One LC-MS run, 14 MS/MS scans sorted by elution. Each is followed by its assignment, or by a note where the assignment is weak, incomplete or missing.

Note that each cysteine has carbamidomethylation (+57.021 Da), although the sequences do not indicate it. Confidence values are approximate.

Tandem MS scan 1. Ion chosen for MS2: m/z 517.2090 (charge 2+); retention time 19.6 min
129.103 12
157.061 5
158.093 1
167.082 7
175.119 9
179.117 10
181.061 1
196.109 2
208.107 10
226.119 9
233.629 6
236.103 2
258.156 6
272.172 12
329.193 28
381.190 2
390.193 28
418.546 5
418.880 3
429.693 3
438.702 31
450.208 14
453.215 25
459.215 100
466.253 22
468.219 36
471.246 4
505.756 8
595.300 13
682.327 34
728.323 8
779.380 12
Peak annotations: parent-H3PO4(2+) 468.219, y6 682.327, y7(2+) 390.193, y3 329.193, y4 466.253, y5 595.300, y2 272.172, y7 779.380, y1 175.119, y4(2+) 233.629, b2-H3PO4 157.061, y7-H2O(2+) 381.190, y1-NH3 158.093
Candidates, best first:
- SS[+79.9663]PSEHGPR - likely, 80%
- S[+79.9663]SPSEHGPR - unlikely, 20%
These differ only in where the modification sits.
Source protein: Three-prime repair exonuclease 1 (TREX1, Q9NSU2) | Measured neutral mass: 1032.403 Da

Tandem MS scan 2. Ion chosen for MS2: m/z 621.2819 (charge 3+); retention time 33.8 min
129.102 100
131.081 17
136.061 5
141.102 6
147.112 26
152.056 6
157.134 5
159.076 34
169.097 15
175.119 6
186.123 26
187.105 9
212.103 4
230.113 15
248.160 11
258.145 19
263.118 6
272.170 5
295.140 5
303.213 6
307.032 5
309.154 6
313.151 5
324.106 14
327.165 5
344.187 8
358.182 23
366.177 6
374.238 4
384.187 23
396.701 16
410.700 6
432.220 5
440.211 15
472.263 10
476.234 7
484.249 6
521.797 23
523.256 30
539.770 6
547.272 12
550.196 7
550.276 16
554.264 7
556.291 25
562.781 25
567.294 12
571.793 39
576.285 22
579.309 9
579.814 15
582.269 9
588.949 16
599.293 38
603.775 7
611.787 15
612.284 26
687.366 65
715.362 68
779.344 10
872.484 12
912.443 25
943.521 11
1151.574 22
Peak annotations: y1-H2O 129.102, y7 715.362, b2 159.076, y1 147.112, y10-H3PO4 912.443, y7(2+) 358.182, b5 384.187, y13-H3PO4(2+) 576.285, y13-H3PO4 1151.574, y2-H2O 258.145, a2 131.081, int(PAAAE) 440.211, b3 230.113, y5 547.272, y4 476.234, b5-H2O 366.177, b4-H2O 309.154, b4 327.165, int(APGS) 313.151, b3-H2O 212.103
Candidates, best first:
- SAAPGSAAPAAGS[+79.9663]APAAAEEK - confident, 98%
Precursor mass error: -0.9 ppm | Source protein: Large ribosomal subunit protein P2 (RPLP2, P05387) | Measured neutral mass: 1860.824 Da

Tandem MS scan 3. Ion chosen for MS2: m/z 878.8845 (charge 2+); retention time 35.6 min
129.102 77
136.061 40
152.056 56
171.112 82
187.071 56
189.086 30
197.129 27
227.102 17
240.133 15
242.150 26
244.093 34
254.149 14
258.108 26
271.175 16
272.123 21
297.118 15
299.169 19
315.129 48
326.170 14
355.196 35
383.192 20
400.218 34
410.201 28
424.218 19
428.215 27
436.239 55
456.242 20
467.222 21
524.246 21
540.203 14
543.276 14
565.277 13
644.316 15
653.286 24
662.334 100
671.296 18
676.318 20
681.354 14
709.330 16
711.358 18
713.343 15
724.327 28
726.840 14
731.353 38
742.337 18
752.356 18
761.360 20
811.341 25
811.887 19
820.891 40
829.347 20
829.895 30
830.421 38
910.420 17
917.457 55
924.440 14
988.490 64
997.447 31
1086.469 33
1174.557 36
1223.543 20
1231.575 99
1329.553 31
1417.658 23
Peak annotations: y6 662.334, y13-H3PO4 1231.575, b2 171.112, y10-H3PO4 988.490, int(GE) 187.071, y9-H3PO4 917.457, y4 436.239, int(GAGE) 315.129, y8-H3PO4 830.421, y7-H3PO4 731.353, y12-H3PO4 1174.557, int(PEK) 355.196, a5 400.218, int(GEG) 244.093, y10 1086.469, y13 1329.553, b12-H3PO4 997.447, y2-H2O 189.086, parent-H3PO4(2+) 829.895, b5-H2O 410.201, b9-H2O 724.327, b5 428.215, int(AGE) 258.108, b3 242.150, b8-H2O 653.286, y15-H3PO4 1417.658, b6-H2O 467.222, b7-H2O 524.246, b14-H3PO4 1223.543, b15-H3PO4(2+) 676.318, int(PEKT) 456.242, b4 299.169, b9 742.337, b8 671.296, int(PE) 227.102, b11-H2O 910.420, y15-H3PO4(2+) 709.330, a4 271.175, y6-H2O 644.316, b16-H3PO4(2+) 726.840, int(PEKTS) 543.276, y5 565.277
Candidates, best first:
- LGAGEGGEASVS[+79.9663]PEKTST - confident, 98%
Precursor mass error: -1.1 ppm | Source protein: Treacle protein (TCOF1, Q13428) | Measured neutral mass: 1755.754 Da

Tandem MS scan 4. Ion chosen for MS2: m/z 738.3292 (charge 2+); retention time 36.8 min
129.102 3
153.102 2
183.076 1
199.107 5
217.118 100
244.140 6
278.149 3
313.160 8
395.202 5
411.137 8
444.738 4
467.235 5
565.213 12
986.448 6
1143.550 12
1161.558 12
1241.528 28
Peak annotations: y2 217.118, b12-H2O 1241.528, b5 565.213, b12-H3PO4 1161.558, b3 411.137, b3-H3PO4 313.160, b9 986.448, b2 244.140, y2-H2O 199.107, b8-H3PO4(2+) 395.202, b5-H3PO4 467.235, b9-H3PO4(2+) 444.738
Candidates, best first:
- SRS[+79.9663]PGPPQVDGTPT - probable, 85%
- another sequence or form - unlikely, 15%
Precursor mass error: -1.0 ppm | Source protein: Phosphoinositide 3-kinase adapter protein 1 (PIK3AP1, Q6ZUJ8) | Measured neutral mass: 1474.644 Da

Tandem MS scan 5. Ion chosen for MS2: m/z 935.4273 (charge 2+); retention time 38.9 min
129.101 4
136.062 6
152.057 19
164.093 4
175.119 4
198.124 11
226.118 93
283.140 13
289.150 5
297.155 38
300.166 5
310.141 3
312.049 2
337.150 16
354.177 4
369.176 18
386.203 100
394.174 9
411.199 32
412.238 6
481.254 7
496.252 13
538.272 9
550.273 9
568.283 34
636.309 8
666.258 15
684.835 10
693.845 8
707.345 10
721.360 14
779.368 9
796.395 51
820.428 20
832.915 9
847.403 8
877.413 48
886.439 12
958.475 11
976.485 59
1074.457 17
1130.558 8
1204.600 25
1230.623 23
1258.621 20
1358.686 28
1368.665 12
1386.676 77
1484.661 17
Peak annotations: y4 386.203, int(QP) 226.118, b14-H3PO4 1386.676, b10-H3PO4 976.485, y8 796.395, b9-H3PO4 877.413, int(PQA) 297.155, b6-H3PO4 568.283, int(PGQQ) 411.199, y12 1204.600, b13-H3PO4 1258.621, y4-NH3 369.176, b14 1484.661, b10 1074.457, b6 666.258, int(PGQ) 283.140, parent-H3PO4(2+) 886.439, int(QP-CO) 198.124, y8-NH3 779.368, b14-H3PO4(2+) 693.845, b12-H3PO4 1130.558, int(PGQQPQ) 636.309, y3 289.150, int(QQP) 354.177, int(PPD) 310.141
Candidates, best first:
- SS[+79.9663]PSARPPDVPGQQPQAA - possible, 60%
- S[+79.9663]SPSARPPDVPGQQPQAA - unlikely, 15%
- SSPS[+79.9663]ARPPDVPGQQPQAA - unlikely, 10%
These differ only in where the modification sits.
Source protein: E3 ubiquitin-protein ligase ZFP91 (ZFP91, Q96JP5) | Measured neutral mass: 1868.840 Da

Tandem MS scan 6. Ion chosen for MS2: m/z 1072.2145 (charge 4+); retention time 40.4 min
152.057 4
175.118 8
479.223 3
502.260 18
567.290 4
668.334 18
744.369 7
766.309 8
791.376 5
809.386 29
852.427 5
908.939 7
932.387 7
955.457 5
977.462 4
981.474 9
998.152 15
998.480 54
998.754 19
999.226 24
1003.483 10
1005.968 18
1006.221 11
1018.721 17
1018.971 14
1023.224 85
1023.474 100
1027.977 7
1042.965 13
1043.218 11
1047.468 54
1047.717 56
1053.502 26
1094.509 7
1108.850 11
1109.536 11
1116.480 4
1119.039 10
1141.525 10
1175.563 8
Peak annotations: parent-H3PO4(4+) 1047.717, b7 809.386, y6-H3PO4 668.334, y4 502.260, b27(3+) 998.152, b20(2+) 1119.039, y1 175.118, y6 766.309, b16(2+) 908.939, b13(2+) 744.369, y8-H3PO4 932.387, b26(3+) 955.457, b7-H2O 791.376, b10(2+) 567.290
Candidates, best first:
- SPRPQQDPARPQEPTMPPPETPSEGRQPS[+79.9663]PS[+79.9663]PS[+79.9663]PTER - possible, 40%
- SPRPQQDPARPQEPTMPPPET[+79.9663]PSEGRQPSPS[+79.9663]PS[+79.9663]PTER - unlikely, 15%
- SPRPQQDPARPQEPTMPPPET[+79.9663]PSEGRQPS[+79.9663]PSPS[+79.9663]PTER - unlikely, 15%
- SPRPQQDPARPQEPTMPPPETPS[+79.9663]EGRQPSPS[+79.9663]PS[+79.9663]PTER - unlikely, 10%
- another sequence or form - unlikely, 20%
These differ only in where the modification sits.
Measured neutral mass: 4284.829 Da

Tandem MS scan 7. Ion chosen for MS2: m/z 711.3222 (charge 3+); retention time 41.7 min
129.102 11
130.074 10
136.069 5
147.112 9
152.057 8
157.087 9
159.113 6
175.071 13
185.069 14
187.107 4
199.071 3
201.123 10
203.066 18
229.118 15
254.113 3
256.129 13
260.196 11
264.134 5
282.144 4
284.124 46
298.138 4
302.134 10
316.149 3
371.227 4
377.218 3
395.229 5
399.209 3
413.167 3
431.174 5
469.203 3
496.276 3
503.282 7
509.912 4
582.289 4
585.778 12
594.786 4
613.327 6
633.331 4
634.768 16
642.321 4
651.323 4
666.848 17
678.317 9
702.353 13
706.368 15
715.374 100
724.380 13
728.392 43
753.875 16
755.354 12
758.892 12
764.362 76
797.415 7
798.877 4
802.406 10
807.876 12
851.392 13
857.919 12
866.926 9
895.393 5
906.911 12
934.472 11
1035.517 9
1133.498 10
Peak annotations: y13-H3PO4(2+) 715.374, y13(2+) 764.362, b3-H2O 284.124, y6 728.392, b2 203.066, y12-H3PO4(2+) 666.848, int(VE) 229.118, y15(2+) 851.392, a2 175.071, y14-H3PO4(2+) 758.892, y13-H2O(2+) 755.354, y16-H2O(2+) 906.911, y14(2+) 807.876, y2 260.196, y1-H2O 129.102, y8-H3PO4 934.472, int(SI) 201.123, y9 1133.498, b3 302.134, y15-H3PO4(2+) 802.406, y16-H3PO4(2+) 866.926, y1 147.112, y9-H3PO4 1035.517, y4 503.282, y7-H3PO4 797.415, int(SV-CO) 159.113, y5-H2O 613.327, b4 431.174, int(SPP-H2O) 264.134, y7 895.393, int(PPSI) 395.229, int(SPP) 282.144, y14-H2O(2+) 798.877, int(PPSITH) 633.331, int(SV) 187.107, y3-H2O 371.227, int(SVE-H2O) 298.138, int(PQNEL) 582.289, b4-H2O 413.167, int(PQNE) 469.203, int(SVE) 316.149, int(PPSIT) 496.276, y7-H3PO4(2+) 399.209
Candidates, best first:
- DSVESSPPSITHS[+79.9663]PQNELK - confident, 99%
Precursor mass error: -1.1 ppm | Source protein: Zinc finger protein 800 (ZNF800, Q2TB10) | Measured neutral mass: 2130.945 Da

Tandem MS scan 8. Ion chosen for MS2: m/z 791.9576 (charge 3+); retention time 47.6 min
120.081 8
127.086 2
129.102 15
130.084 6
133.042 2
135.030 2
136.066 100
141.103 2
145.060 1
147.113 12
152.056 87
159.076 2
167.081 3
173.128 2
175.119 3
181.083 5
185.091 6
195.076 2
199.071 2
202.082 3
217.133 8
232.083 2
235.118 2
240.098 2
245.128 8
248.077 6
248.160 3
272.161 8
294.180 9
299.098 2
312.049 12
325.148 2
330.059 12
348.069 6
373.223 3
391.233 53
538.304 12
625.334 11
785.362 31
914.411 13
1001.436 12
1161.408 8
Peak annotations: y3 391.233, y6 785.362, y1-H2O 129.102, y7 914.411, y8 1001.436, y1 147.113, y4 538.304, y5 625.334, y2 294.180, Imm-F 120.081, b11-H3PO4 1161.408, y1-NH3 130.084, y3-H2O 373.223, Imm-C(cam) 133.042, b2 145.060
Candidates, best first:
- SGYQSHDDS[+79.9663]SDNSECSFPFK - possible, 40%
- SGYQSHDDSS[+79.9663]DNSECSFPFK - unlikely, 30%
- SGYQS[+79.9663]HDDSSDNSECSFPFK - unlikely, 25%
These differ only in where the modification sits.
Source protein: Zinc finger MYM-type protein 2 (ZMYM2, Q9UBW7) | Measured neutral mass: 2372.851 Da

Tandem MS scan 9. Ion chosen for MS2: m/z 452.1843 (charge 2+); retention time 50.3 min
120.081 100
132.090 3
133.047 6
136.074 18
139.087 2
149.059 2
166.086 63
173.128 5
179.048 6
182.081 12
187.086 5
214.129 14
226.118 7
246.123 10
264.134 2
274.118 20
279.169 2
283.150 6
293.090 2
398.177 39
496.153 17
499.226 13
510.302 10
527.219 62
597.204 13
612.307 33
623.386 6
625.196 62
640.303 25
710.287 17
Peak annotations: Imm-F 120.081, y1 166.086, b5 625.196, b5-H3PO4 527.219, b4-H3PO4 398.177, b6-H3PO4 640.303, b4 496.153, b2 214.129, a5 597.204, b3-H3PO4 283.150, y2 279.169
Candidates, best first:
- RGS[+79.9663]DELF - probable, 95%
Precursor mass error: +0.6 ppm | Measured neutral mass: 902.354 Da

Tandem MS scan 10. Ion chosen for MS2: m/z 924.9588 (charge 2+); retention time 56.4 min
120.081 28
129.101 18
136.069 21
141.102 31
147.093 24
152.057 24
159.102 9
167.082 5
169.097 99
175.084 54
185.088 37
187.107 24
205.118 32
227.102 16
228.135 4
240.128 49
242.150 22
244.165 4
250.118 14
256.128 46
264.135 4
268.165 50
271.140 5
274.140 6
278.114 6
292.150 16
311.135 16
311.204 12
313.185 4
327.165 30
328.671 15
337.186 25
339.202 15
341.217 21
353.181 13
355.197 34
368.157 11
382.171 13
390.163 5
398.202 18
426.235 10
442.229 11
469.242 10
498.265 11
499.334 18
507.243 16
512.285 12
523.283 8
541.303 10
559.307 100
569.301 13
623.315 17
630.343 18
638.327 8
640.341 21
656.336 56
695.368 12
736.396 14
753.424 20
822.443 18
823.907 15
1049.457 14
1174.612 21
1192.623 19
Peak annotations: y6 559.307, int(PAV) 268.165, int(PAVS) 355.197, y2 205.118, y2-H2O 187.107, b2 242.150, b6 640.341, b7 753.424, b12-H3PO4 1192.623, y7 630.343, b8-H3PO4 822.443, b6-NH3 623.315, y3 292.150, int(APAV) 339.202, b7-NH3 736.396, b5 569.301, b3-NH3 353.181, int(PAVSS) 442.229, b4 498.265, a5 541.303, y3-H2O 274.140, int(QAA) 271.140
Candidates, best first:
- LQQQAALS[+79.9663]PTTAPAVSSV - probable, 90%
Precursor mass error: +0.0 ppm | Source protein: Transcriptional repressor p66-beta (GATAD2B, Q8WXI9) | Measured neutral mass: 1847.903 Da

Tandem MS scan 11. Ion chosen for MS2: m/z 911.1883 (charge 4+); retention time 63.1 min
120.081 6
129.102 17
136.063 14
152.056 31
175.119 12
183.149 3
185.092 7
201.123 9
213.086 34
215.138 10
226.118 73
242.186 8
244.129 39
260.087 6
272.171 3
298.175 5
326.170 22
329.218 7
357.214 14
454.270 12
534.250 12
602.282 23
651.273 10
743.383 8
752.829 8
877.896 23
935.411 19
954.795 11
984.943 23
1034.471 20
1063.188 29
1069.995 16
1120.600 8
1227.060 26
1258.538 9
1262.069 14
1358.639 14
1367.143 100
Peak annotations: y25(2+) 1367.143, int(IDP) 326.170, y25-NH3(2+) 1358.639, b23(2+) 1262.069, b3 357.214, b4 454.270, y1 175.119, b2 242.186, a3 329.218, Imm-F 120.081, int(PLS) 298.175, y2 272.171
Candidates, best first:
- KIDPS[+79.9663]SSLEAEPLSKEESSLGEESFLPALSMPR with an M+1 precursor - unlikely, 10%
- KIDPSS[+79.9663]SLEAEPLSKEESSLGEESFLPALSMPR with an M+1 precursor - unlikely, 10%
- KIDPSSS[+79.9663]LEAEPLSKEESSLGEESFLPALSMPR with an M+1 precursor - unlikely, 10%
- another sequence or form - likely, 70%
These differ only in where the modification sits.
Measured neutral mass: 3640.724 Da (M+1 peak)

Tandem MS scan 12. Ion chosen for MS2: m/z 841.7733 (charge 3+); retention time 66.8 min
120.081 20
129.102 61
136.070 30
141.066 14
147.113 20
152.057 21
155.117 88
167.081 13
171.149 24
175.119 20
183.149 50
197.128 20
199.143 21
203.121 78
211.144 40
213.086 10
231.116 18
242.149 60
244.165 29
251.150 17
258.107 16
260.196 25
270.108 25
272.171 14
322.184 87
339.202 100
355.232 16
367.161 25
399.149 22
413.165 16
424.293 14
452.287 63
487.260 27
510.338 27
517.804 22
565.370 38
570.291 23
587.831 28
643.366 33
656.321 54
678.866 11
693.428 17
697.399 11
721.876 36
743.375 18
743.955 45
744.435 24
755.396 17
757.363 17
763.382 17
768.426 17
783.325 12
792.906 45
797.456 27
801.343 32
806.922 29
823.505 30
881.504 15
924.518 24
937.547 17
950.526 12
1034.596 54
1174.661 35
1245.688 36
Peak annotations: int(PLQ) 339.202, a2 203.121, int(PLQL) 452.287, y1-H2O 129.102, y9 1034.596, int(PLQLI) 565.370, y12-H3PO4 1245.688, y11-H3PO4 1174.661, y7 823.505, y11-H3PO4(2+) 587.831, y4 510.338, y2 260.196, y9(2+) 517.804, y1 147.113, b2 231.116, int(PLQLIQ) 693.428, y8 937.547, int(LQL) 355.232
Candidates, best first:
- VMPLQLIQEQAAS[+79.9663]PNAEIHILK - probable, 90%
Precursor mass error: +0.5 ppm | Source protein: Kinesin-like protein KIF22 (KIF22, Q14807) | Measured neutral mass: 2522.298 Da

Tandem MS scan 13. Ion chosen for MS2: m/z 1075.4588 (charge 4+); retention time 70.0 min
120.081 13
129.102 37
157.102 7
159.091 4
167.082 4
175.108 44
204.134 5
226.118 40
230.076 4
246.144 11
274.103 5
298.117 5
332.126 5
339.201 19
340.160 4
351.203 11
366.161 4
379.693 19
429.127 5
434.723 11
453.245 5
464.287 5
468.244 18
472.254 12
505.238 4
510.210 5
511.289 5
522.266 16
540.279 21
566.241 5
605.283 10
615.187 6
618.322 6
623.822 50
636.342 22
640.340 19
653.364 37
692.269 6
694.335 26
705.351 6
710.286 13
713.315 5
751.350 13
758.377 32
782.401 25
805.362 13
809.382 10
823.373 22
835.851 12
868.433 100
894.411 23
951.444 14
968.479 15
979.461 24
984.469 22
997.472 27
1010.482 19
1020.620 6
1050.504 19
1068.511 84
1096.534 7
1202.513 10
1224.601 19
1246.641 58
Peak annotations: y9 868.433, y11 1068.511, y2 175.108, int(PQ) 226.118, b6 653.364, y10 997.472, b7 782.401, y10-H2O 979.461, b5 540.279, y11-H2O 1050.504, int(PQI) 339.201, y13 1224.601, y7 640.340, int(PQIE) 468.244, b5-H2O 522.266, b8 968.479, b8-NH3 951.444, Imm-F 120.081, y9(2+) 434.723, y3 246.144, b9 1096.534, int(TDG) 274.103, int(NPQI) 453.245, int(PMHGS) 510.210, int(DN) 230.076, Imm-W 159.091, int(NPQ) 340.160, int(PMH) 366.161
Candidates, best first:
- LSNPQIEWQNS[+79.9663]TIDSEDGEQFDNMTDGVAEPMHGSLAGV - unlikely, 35%
- LSNPQIEWQNSTIDS[+79.9663]EDGEQFDNMTDGVAEPMHGSLAGV - unlikely, 25%
- LSNPQIEWQNST[+79.9663]IDSEDGEQFDNMTDGVAEPMHGSLAGV - unlikely, 15%
- LSNPQIEWQNSTIDSEDGEQFDNMT[+79.9663]DGVAEPMHGSLAGV - unlikely, 15%
These differ only in where the modification sits.
Source protein: Activity-dependent neuroprotector homeobox protein (ADNP, Q9H2P0) | Measured neutral mass: 4297.806 Da

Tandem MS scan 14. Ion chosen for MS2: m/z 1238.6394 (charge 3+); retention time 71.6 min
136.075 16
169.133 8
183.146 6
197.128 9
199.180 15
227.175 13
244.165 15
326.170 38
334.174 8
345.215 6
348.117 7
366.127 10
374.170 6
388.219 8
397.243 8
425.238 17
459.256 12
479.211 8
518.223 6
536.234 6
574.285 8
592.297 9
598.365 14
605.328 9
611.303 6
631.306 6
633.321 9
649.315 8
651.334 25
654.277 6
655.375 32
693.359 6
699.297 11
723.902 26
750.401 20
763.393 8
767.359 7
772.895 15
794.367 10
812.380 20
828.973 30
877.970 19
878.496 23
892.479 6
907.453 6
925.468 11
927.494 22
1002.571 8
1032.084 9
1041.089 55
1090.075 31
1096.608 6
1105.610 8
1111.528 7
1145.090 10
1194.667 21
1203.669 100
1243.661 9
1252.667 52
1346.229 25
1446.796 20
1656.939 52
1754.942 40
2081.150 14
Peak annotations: y24-H3PO4(2+) 1203.669, y21-H3PO4(2+) 1041.089, y24(2+) 1252.667, y17-H3PO4 1656.939, y17 1754.942, int(EVP) 326.170, y7 655.375, y21(2+) 1090.075, y17-H3PO4(2+) 828.973, y15-H3PO4(2+) 723.902, y27-H3PO4(2+) 1346.229, int(PVEPLD) 651.334, y18-H3PO4(2+) 878.496, y18(2+) 927.494, b27(2+) 1446.796, b7 812.380, y17(2+) 877.970, int(EVPV) 425.238, Imm-Y 136.075, y2 244.165, a2 199.180, y15(2+) 772.895, y21-H3PO4 2081.150, b2 227.175, y5 459.256, b8 925.468, b7-H2O 794.367, int(YSD) 366.127, b5 592.297, y24-H2O(2+) 1243.661, int(VP) 197.128, b5-H2O 574.285, y22-H3PO4(2+) 1105.610, int(VP-CO) 169.133, int(LYSD) 479.211, y4 388.219, int(YGI) 334.174, b10 1111.528, int(YSD-H2O) 348.117, b8-H2O 907.453, y10-H3PO4 892.479
Candidates, best first:
- LLYSDYGIGEVPVEPLDVPLPSTIRPAS[+79.9663]PVAGSPK - likely, 70%
- LLYSDYGIGEVPVEPLDVPLPS[+79.9663]TIRPASPVAGSPK - unlikely, 20%
- LLYSDYGIGEVPVEPLDVPLPST[+79.9663]IRPASPVAGSPK - unlikely, 10%
These differ only in where the modification sits.
Source protein: Bifunctional coenzyme A synthase (COASY, Q13057) | Measured neutral mass: 3712.896 Da

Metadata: This one is from Homo sapiens. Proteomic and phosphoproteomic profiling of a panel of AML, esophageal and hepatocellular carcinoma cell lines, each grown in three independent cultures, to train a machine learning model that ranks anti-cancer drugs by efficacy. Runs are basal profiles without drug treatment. Sample conditions: material: cancer cell line. Proteins were cut into peptides with trypsin. Note that the instrument was Q Exactive Plus.